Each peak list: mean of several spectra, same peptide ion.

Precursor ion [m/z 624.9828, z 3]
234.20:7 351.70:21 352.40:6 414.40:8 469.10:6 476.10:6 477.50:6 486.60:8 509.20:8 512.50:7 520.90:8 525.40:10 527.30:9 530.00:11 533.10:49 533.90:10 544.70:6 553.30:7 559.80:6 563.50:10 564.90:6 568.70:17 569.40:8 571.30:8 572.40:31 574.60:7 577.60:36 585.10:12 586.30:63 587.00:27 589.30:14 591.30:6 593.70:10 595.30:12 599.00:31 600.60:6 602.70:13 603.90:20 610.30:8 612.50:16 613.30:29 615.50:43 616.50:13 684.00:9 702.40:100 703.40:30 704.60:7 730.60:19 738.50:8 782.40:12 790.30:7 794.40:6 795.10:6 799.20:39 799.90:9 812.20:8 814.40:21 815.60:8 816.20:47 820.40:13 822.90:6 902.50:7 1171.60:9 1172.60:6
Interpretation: YIHADKNESIPEIESK
Match confidence: 99%
Alternative assignments: none
Share of listed intensity explained: 41%
From protein: Aromatic amino acid aminotransferase C56E4.03 (SPAC56E4.03, O14192)
Location: 400-415
Organism: Schizosaccharomyces pombe
Peaks accounted for:
y2: 234.20
y4: 476.10
y6: 702.40
y6++: 351.70
y8: 902.50
y13++: 730.60
y14++: 799.20
y14+++: 533.10
b3: 414.40
b9++: 530.00
b10: 1171.60
b10++: 586.30
b14++: 820.40
b9-H2O++: 520.90
a7: 814.40
y6 iso1: 703.40
b10 iso1: 1172.60

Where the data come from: The sample comes from Schizosaccharomyces pombe. Fragmentation method: CID. The fragment scans are low resolution (about ±0.5 m/z).